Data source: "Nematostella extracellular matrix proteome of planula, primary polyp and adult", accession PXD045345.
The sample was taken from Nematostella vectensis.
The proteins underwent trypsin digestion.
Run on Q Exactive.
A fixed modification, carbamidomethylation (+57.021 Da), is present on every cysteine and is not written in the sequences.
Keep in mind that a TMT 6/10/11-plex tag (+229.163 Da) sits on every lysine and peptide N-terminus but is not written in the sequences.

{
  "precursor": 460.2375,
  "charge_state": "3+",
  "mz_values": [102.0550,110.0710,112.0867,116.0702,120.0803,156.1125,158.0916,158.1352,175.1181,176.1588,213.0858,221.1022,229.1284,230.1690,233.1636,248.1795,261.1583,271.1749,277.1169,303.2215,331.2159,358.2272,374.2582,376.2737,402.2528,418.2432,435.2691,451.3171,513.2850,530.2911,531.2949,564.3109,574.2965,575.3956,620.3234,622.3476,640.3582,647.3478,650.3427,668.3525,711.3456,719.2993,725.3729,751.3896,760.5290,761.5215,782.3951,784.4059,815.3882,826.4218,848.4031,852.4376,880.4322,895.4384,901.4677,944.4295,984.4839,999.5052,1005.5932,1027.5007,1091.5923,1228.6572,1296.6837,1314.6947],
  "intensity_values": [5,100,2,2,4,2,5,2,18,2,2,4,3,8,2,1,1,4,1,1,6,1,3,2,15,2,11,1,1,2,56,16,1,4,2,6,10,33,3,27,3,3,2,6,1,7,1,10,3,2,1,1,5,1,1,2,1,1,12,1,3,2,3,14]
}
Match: TAEHM[+15.9949]EFLR (0.99)
Modifications: oxidation on M5 | Chemical formula: C57[13C]4H96N15[15N]O18S | Monoisotopic mass: 1377.6914 Da | Precursor mass error: -0.5 ppm | Source protein: cGMP-dependent protein kinase (NEMVEDRAFT_v1g244400, A7SCZ7) | Residues: 194-202 | Protein's organism: Nematostella vectensis | Neutral mass: 1377.691 Da
Fragment assignments: 175.1181: y1, 435.2691: y3, 564.3109: y4, 711.3456: y5, 848.4031: y6, 331.2159: b1, 402.2528: b2, 531.2949: b3, 668.3525: b4, 815.3882: b5, 944.4295: b6, 158.0916: y1-NH3, 271.1749: y2-NH3, 418.2432: y3-NH3, 647.3478: y5-CH4SO, 784.4059: y6-CH4SO, 984.4839: y8-CH4SO, 513.2850: b3-H2O, 650.3427: b4-H2O, 751.3896: b5-CH4SO, 880.4322: b6-CH4SO, 1027.5007: b7-CH4SO, 303.2215: a1, 374.2582: a2, 640.3582: a4, 233.1636: internal-FL-CO, 261.1583: internal-FL, 277.1169: internal-EF, 102.0550: E immonium, 110.0710: H immonium, 112.0867: R-NH3 immonium, 120.0803: F immonium, 230.1690: tag ion